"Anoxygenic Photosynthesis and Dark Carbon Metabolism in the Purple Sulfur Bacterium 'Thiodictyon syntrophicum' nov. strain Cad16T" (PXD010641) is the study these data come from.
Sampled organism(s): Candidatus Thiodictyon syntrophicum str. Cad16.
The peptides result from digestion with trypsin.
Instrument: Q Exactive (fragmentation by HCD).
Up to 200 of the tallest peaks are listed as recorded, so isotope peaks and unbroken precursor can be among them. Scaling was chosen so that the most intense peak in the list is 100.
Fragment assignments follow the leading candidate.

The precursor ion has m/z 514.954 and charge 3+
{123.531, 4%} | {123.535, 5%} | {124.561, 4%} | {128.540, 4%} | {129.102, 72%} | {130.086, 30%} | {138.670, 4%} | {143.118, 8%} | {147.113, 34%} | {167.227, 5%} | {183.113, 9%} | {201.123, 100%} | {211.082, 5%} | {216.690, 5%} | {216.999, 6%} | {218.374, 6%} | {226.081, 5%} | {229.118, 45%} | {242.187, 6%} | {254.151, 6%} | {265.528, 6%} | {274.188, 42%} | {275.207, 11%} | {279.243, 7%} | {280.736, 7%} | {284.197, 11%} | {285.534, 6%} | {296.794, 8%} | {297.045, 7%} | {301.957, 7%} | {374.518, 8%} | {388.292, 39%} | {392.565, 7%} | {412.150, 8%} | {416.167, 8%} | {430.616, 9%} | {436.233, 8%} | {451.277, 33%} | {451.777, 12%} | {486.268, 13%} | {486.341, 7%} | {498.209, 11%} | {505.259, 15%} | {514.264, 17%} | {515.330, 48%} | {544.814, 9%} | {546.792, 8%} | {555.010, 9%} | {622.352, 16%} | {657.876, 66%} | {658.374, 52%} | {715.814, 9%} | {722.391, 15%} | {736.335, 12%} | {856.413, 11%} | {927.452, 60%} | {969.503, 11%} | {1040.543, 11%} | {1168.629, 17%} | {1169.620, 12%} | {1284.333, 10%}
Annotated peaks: 147.113 is y1 +K | 275.207 is y2 +K | 388.292 is y3 +I | 451.277 is y7++ | 622.352 is y11++ | 657.876 is y12++ +A | 722.391 is y13++ +E | 229.118 is b2 +VE | 1040.543 is b10 | 129.102 is y1-H2O | 130.086 is y1-NH3 | 201.123 is a2 | 242.187 is internal IK | 514.264 is internal DLRE | 451.777 is y7++ isotope | 658.374 is y12++ isotope
Possible peptides:
1. VEAGVADLREDIKK (confident)
Elemental formula: C66H115N19O23
Intensity explained: 54%
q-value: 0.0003
Protein match: General stress protein CsbD (THSYN_29615, A0A2K8UHU7)
Location: 43-56
Observed mass: 1541.840 Da
Order not fixed by the main ion series: G4-D7, L8-E10